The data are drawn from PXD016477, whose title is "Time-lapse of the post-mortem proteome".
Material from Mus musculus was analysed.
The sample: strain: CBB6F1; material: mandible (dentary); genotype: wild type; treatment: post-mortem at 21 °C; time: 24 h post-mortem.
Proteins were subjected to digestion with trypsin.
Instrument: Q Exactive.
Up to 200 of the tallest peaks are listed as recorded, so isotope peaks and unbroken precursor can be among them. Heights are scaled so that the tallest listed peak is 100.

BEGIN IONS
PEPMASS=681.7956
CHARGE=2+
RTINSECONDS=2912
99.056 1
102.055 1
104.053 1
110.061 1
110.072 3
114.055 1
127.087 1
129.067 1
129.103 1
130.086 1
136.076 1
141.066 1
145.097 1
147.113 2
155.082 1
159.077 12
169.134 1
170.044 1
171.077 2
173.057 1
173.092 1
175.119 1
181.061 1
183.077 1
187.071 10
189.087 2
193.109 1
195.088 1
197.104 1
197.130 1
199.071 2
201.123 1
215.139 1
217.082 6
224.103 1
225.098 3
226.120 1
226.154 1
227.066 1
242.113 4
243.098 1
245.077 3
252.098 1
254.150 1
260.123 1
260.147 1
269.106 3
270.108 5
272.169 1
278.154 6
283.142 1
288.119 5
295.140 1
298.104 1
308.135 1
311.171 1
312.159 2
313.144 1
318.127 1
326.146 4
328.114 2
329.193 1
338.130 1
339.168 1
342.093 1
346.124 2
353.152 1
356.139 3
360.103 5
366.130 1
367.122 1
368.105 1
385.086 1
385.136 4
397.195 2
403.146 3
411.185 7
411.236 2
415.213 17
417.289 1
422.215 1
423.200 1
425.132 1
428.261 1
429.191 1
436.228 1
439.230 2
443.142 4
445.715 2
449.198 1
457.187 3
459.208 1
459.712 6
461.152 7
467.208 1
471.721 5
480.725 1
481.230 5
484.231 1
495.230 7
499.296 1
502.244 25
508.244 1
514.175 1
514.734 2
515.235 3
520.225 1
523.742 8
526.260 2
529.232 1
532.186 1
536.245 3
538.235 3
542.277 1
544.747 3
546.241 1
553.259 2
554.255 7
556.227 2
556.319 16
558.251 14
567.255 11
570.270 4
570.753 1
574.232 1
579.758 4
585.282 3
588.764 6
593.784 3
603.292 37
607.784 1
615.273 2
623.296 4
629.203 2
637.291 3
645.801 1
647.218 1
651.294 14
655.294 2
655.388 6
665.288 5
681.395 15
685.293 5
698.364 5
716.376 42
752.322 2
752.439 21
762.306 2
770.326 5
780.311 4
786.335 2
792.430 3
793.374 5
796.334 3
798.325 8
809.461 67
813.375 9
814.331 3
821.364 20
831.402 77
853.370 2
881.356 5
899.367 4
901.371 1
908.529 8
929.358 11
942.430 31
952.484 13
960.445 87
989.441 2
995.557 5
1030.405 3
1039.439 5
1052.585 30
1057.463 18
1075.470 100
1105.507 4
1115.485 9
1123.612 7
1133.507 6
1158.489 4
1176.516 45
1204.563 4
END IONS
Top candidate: DATDEDLTSHMK
P(correct): 0.99
Mods: none | Source protein: Osteopontin (Spp1, P10923) | Taxon: Mus musculus | Precursor neutral mass: 1361.577 Da | Termini: one end was not made by the enzyme | Residues the ladder does not order: D1-A2
What each peak is:
| m/z | ion |
|---|---|
| 1075.470 | y9 |
| 960.445 | y8 |
| 831.402 | y7 |
| 1176.516 | y10 |
| 716.376 | y6 |
| 603.292 | y5 |
| 942.430 | y8-H2O |
| 502.244 | y4 |
| 1057.463 | y9-H2O |
| 415.213 | y3 |
| 159.077 | a2 |
| 187.071 | b2 |
| 461.152 | TDED internal |
| 217.082 | TD internal |
| 278.154 | y2 |
| 588.764 | y10++ |
| 270.108 | b3-H2O |
| 288.119 | b3 |
| 360.103 | DED internal |
| 471.721 | y8-H2O++ |
| 698.364 | y6-H2O |
| 579.758 | y10-H2O++ |
| 326.146 | TSH internal |
| 385.136 | b4-H2O |
| 538.235 | y9++ |
| 356.139 | SHM internal |
| 269.106 | HM internal |
| 457.187 | TSHM internal |
| 245.077 | DE internal |
| 110.072 | immonium H |
| 585.282 | y5-H2O |
| 225.098 | SH internal |
| 403.146 | b4 |
| 629.203 | b6-H2O |
| 346.124 | TDE internal |
| 439.230 | LTSH internal |
| 328.114 | TDE-H2O internal |
| 189.087 | TS internal |
| 615.273 | y11-H2O++ |
| 171.077 | TS-H2O internal |
| 199.071 | TD-H2O internal |
| 147.113 | y1 |
| 647.218 | b6 |
| 529.232 | y9-H2O++ |
| 308.135 | TSH-H2O internal |
| 514.175 | b5-H2O |
| 129.103 | y1-H2O |
| 480.725 | y8++ |
| 532.186 | b5 |
| 155.082 | AT-H2O internal |
| 342.093 | DED-H2O internal |
| 459.208 | EDLT internal |
| 227.066 | DE-H2O internal |
| 484.231 | y4-H2O |
| 130.086 | y1-NH3 |
| 260.123 | a3 |
| 173.092 | AT internal |
| 197.104 | SH-CO internal |
| 145.097 | AT-CO internal |
| 338.130 | SHM-H2O internal |
| 102.055 | immonium E |
| 197.130 | LT-H2O internal |
| 215.139 | LT internal |
| 104.053 | immonium M |